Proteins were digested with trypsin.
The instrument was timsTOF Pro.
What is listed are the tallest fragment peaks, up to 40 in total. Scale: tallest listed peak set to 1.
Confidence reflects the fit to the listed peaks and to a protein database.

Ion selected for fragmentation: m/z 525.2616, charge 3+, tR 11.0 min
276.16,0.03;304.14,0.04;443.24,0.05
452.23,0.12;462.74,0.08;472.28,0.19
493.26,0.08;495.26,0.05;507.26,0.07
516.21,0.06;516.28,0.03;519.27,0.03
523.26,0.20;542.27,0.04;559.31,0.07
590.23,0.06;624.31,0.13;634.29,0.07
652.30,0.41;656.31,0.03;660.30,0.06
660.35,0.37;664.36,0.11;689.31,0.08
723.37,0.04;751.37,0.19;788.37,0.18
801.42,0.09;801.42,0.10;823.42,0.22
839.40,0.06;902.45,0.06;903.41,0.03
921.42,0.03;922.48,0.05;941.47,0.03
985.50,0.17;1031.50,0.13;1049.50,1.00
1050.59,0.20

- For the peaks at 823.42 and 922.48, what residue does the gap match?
  Peak-to-peak difference 99.06; matches valine (V), residue mass 99.07.

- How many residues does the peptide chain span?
  Residue count: 14.

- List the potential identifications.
  #1 HTVNAEVYTSPVEK, 0.90

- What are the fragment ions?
  276.16 (y2), 472.28 (y4), 559.31 (y5), 660.35 (y6), 823.42 (y7), 922.48 (y8), 452.23 (b4), 523.26 (b5), 652.30 (b6), 751.37 (b7), 634.29 (b6-H2O), 624.31 (a6), 723.37 (a7), 519.27 (p-H2O³⁺)

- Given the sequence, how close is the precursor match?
  The m/z calculates to 525.2667, so the error is -9.8 ppm.

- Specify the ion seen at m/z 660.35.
  m/z 660.35 is labelled y6, which refers to the last 6 residues (TSPVEK), charge 1+.

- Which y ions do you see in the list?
  y2, y4, y5, y6, y7 and y8.

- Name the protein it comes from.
  TonB-dependent receptor (Amuc_1684, B2UM58), residues 576 to 589.